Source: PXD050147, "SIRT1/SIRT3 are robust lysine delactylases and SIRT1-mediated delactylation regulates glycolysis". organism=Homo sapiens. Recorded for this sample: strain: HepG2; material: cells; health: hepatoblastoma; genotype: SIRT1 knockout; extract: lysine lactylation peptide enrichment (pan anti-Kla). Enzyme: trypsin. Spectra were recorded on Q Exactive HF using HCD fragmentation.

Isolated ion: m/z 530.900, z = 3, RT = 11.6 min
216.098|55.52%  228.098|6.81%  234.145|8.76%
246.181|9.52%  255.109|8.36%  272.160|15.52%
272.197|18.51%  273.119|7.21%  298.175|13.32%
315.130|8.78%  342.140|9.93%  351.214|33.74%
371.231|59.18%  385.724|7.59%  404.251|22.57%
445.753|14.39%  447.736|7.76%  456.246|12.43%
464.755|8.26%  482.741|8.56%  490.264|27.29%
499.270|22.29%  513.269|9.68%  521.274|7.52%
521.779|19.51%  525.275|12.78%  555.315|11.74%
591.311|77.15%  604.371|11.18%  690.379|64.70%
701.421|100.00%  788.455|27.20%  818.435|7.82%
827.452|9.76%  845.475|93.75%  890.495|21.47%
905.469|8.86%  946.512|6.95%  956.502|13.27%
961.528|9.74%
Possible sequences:
1. GC[Carbamidomethyl]SEDHSGLDAK[Lactyl]SR: 35%
2. other: 65%
Observed mass: 1589.678 Da
Labelled peaks: y8 at 905.469 | y7 at 818.435